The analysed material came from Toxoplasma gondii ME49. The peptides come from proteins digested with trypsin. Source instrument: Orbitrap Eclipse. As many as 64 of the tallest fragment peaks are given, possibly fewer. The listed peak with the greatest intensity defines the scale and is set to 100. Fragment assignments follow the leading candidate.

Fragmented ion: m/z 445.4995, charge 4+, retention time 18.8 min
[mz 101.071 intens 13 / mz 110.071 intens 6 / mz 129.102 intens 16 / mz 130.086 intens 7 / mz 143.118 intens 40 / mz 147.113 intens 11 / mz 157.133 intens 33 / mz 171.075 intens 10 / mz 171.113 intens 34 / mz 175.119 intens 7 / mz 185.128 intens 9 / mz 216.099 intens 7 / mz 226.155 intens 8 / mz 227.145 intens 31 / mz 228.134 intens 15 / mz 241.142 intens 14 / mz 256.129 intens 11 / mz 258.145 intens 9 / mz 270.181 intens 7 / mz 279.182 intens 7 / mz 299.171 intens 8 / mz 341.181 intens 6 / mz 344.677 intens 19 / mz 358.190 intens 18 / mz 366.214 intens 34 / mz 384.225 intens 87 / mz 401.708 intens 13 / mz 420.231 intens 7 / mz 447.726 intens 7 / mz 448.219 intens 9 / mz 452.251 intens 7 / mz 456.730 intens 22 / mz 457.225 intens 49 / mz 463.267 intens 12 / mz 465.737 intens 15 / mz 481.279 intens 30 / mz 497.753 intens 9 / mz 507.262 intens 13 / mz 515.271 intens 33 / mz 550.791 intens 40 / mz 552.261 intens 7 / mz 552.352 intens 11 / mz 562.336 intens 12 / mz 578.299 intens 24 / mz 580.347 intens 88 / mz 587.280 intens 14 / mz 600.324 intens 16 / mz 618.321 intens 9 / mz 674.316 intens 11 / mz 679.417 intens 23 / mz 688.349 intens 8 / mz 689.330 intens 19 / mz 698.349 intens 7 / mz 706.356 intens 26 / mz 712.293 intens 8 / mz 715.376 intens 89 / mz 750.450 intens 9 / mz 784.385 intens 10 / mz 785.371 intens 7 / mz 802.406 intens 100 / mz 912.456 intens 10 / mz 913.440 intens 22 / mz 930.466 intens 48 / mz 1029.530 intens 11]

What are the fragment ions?
101.071 -> immonium Q | 129.102 -> y1-H2O | 130.086 -> y1-NH3 | 143.118 -> internal VA-CO | 147.113 -> y1 | 171.113 -> internal VA | 216.099 -> internal QS | 226.155 -> b2 | 228.134 -> internal VQ | 241.142 -> b5++ | 256.129 -> internal PAS | 258.145 -> y2-H2O | 270.181 -> internal VVA | 279.182 -> b3-H2O | 299.171 -> internal AVQ | 358.190 -> y6++ | 366.214 -> b4-H2O | 384.225 -> b4 | 401.708 -> y7++ | 452.251 -> internal PASPV | 456.730 -> y8-H2O++ | 457.225 -> y8-NH3++ | 463.267 -> b5-H2O | 465.737 -> y8++ | 481.279 -> b5 | 515.271 -> y9++ | 550.791 -> y10++ | 552.352 -> a6 | 562.336 -> b6-H2O | 580.347 -> b6 | 600.324 -> y11++ | 618.321 -> y5 | 679.417 -> b7 | 698.349 -> y6-NH3 | 715.376 -> y6 | 750.450 -> b8 | 785.371 -> y7-NH3 | 802.406 -> y7 | 912.456 -> y8-H2O | 913.440 -> y8-NH3 | 930.466 -> y8 | 1029.530 -> y9

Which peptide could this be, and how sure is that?
1. KPASPVVAVQSPGREEK, probability 0.99
Likely co-fragmented peptide: ALQASC[Carbamidomethyl]LK (2+, m/z 445.74): 185.128 -> b2 | 420.231 -> y3 | 507.262 -> y4 | 578.299 -> y5 | 706.356 -> y6